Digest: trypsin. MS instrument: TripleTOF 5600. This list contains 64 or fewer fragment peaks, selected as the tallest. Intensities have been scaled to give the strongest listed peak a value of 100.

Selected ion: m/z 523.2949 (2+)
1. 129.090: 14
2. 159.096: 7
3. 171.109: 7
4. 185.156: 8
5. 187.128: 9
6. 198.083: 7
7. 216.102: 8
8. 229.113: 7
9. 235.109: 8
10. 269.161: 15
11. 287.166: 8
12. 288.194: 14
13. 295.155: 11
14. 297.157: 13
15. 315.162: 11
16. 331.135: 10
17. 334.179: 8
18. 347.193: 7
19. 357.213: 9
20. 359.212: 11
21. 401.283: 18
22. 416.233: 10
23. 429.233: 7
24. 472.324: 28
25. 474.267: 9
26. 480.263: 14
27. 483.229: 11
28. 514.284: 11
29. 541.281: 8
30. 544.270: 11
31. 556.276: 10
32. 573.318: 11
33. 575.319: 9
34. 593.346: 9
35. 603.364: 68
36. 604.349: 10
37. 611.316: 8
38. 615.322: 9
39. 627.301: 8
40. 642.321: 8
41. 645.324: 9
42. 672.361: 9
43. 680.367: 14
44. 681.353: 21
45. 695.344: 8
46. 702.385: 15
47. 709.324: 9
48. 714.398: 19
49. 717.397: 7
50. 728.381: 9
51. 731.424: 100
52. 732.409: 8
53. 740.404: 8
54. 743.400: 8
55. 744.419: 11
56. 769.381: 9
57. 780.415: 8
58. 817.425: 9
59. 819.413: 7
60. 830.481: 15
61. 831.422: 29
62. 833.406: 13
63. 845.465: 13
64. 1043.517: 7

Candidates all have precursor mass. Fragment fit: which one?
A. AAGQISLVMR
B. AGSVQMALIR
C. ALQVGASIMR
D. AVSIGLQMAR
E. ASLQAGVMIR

AGSVQMALIR, candidate B.

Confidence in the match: almost certain, 99%
Matched peaks: 216.102 b3; 297.157 b4-H2O; 315.162 b4; 401.283 y3; 472.324 y4; 514.284 p-H2O 2+; 603.364 y5; 627.301 b7-H2O; 714.398 y6-NH3; 731.424 y6; 830.481 y7